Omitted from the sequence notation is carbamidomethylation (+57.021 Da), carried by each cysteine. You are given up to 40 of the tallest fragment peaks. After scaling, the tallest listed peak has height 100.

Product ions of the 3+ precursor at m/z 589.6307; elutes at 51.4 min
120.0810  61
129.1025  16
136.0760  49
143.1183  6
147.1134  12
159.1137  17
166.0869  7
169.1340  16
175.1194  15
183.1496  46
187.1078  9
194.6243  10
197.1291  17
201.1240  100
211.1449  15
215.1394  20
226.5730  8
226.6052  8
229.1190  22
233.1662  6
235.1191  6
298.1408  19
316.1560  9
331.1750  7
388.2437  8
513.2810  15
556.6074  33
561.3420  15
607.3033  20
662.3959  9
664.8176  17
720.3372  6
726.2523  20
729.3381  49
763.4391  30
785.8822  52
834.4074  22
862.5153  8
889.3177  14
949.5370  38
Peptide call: VPLEDYLFEASDGRR
Confidence: confident, 99%
Precursor mass error: +3.8 ppm
Explained intensity: 52%
Bonds covered: 8 of 14
Residues whose order the peaks leave open: Y6-E9, A10-D12, G13-R14
Ion assignments:
120.0810  61 imm F
129.1025  16 unassigned
136.0760  49 imm Y
143.1183  6 unassigned
147.1134  12 unassigned
159.1137  17 unassigned
166.0869  7 unassigned
169.1340  16 a2
175.1194  15 y1
183.1496  46 PL-CO internal
187.1078  9 unassigned
194.6243  10 y3++
197.1291  17 b2
201.1240  100 unassigned
211.1449  15 PL internal
215.1394  20 unassigned
226.5730  8 unassigned
226.6052  8 unassigned
229.1190  22 unassigned
233.1662  6 unassigned
235.1191  6 unassigned
298.1408  19 unassigned
316.1560  9 unassigned
331.1750  7 y6++
388.2437  8 y3
513.2810  15 unassigned
556.6074  33 y14+++
561.3420  15 unassigned
607.3033  20 y10++
662.3959  9 unassigned
664.8176  17 y11++
720.3372  6 y12-H2O++
726.2523  20 unassigned
729.3381  49 y12++
763.4391  30 unassigned
785.8822  52 y13++
834.4074  22 y14++
862.5153  8 unassigned
889.3177  14 unassigned
949.5370  38 unassigned

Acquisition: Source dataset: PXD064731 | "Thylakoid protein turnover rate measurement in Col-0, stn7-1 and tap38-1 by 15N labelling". Organism(s): Arabidopsis thaliana. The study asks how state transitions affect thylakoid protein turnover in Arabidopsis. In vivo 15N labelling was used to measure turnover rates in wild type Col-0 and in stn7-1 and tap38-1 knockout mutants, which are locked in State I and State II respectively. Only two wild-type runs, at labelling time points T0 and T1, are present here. Experimental condition: strain: Col-0; genotype: wild type; treatment: 15N metabolic labelling. The peptides result from digestion with trypsin. Instrument: Orbitrap Exploris 240, HCD.